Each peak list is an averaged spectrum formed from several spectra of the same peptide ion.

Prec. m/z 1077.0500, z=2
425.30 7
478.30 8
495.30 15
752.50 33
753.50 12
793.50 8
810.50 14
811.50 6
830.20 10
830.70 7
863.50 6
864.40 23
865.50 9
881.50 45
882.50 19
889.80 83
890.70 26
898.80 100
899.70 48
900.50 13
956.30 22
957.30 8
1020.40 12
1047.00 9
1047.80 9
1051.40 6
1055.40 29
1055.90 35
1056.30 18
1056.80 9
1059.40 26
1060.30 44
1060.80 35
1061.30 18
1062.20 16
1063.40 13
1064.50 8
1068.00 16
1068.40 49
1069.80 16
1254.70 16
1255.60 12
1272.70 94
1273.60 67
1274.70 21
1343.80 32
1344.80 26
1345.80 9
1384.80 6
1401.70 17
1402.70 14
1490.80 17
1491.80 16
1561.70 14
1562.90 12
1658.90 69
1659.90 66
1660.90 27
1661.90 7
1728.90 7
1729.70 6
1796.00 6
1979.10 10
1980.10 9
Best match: NKDHPAFAPLYFPTELHR, 99%
Monoisotopic mass: 2152.0854 Da; Bond coverage: 11 of 17; Source protein: Heme oxygenase 2 (Hmox2, P23711); Location: 87-104
Identified fragments: y3 425.30; b4-NH3 478.30; b4 495.30; y6 752.50; y6 isotope 753.50; b7-NH3 793.50; b7 810.50; b7 isotope 811.50; y14 2+ 830.20; b8-H2O 863.50; b8-NH3 864.40; b8-NH3 isotope 865.50; b8 881.50; y15 2+ 898.80; y16 2+ 956.30; y17 2+ 1020.40; precursor-H2O 2+ 1068.40; b11 1254.70; b11 isotope 1255.60; y10 1272.70; y10 isotope 1273.60; y11 1343.80; y11 isotope 1344.80; b12-NH3 1384.80; b12 1401.70; b12 isotope 1402.70; y12 1490.80; y12 isotope 1491.80; y14 1658.90; y14 isotope 1659.90; b15 1728.90; y15 1796.00; b17 1979.10; b17 isotope 1980.10

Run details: Material from Rattus norvegicus was analysed. Which fragmentation method? CID. The fragment scans are low resolution (about ±0.5 m/z).